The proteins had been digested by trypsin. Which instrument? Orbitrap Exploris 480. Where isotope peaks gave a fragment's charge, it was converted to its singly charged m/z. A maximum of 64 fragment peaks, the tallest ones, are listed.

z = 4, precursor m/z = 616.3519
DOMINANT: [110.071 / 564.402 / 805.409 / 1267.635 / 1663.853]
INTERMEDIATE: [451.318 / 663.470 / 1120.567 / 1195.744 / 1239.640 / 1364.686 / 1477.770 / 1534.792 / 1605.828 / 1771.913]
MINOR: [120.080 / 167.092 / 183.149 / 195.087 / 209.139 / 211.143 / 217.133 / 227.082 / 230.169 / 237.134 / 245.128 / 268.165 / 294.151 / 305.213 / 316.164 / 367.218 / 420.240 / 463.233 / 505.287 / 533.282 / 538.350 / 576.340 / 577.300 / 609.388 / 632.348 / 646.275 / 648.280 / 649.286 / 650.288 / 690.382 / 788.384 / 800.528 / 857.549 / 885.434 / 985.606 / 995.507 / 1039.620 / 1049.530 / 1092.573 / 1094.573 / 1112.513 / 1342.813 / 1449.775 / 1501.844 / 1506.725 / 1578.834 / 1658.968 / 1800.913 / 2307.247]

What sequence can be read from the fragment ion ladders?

For the precursor at m/z 616.3519 in charge state 4+, the neutral mass is 2461.378 Da.

Reading the y ions from the C-terminus, with water plus a proton (19.018) as the start:
y1 451.318: +432.300 = K(+304.21)
y2 564.402: +113.084 = L/I
y3 663.470: +99.068 = V
y4 800.528: +137.058 = H
y5 857.549: +57.021 = G
y(n) 985.606: +128.057 = maybe Q, or A + G; order not shown
y(n) 1195.744: +210.138 = maybe L/I + P; order not shown
y(n) 1342.813: +147.069 = F
Remainder from the last y ion to MH+: 1119.57 = unidentified residues

For the b series, read from the N-terminus and start from a proton (1.007):
b1 420.240: +419.233 = D with the terminal +304.21
b2 576.340: +156.100 = R
b3 690.382: +114.042 = N
b4 805.409: +115.027 = D
b6 1049.530: +244.121 = maybe F + P, or L/I + M; order not shown
b7 1120.567: +71.037 = A
b8 1267.635: +147.068 = F
b9 1364.686: +97.051 = P
b10 1477.770: +113.084 = L/I
b11 1534.792: +57.022 = G
b12 1605.828: +71.036 = A

Together the steps give [+304.2071]-DRND<244.121>AFPLGAGHVLK[+304.2071], with each open stretch written as its mass. Each L may be isoleucine.

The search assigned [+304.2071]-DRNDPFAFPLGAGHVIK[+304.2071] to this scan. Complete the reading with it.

The gap of 244.121 is PF, calculated 244.121.
The whole peptide comes to 2461.373 Da, against 2461.378 measured.

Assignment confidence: almost certain
Assigned peaks: immonium H = 110.071 | immonium F = 120.080 | GH-CO internal = 167.092 | PL-CO internal = 183.149 | GH internal = 195.087 | HV-CO internal = 209.139 | PL internal = 211.143 | PF-CO internal = 217.133 | HV internal = 237.134 | PF internal = 245.128 | PLG internal = 268.165 | tag ion = 305.213 | PFA internal = 316.164 | b(1) = 420.240 | y(1) = 451.318 | PFAF internal = 463.233 | PLGAGH internal = 533.282 | y(2) = 564.402 | b(2) = 576.340 | y(3) = 663.470 | b(3) = 690.382 | b(4)-NH3 = 788.384 | y(4) = 800.528 | b(4) = 805.409 | y(5) = 857.549 | b(5)-NH3 = 885.434 | y(7) = 985.606 | b(6) = 1049.530 | a(7) = 1092.573 | b(7) = 1120.567 | y(9) = 1195.744 | a(8) = 1239.640 | b(8) = 1267.635 | y(10) = 1342.813 | b(9) = 1364.686 | a(10) = 1449.775 | b(10) = 1477.770 | b(11) = 1534.792 | b(12) = 1605.828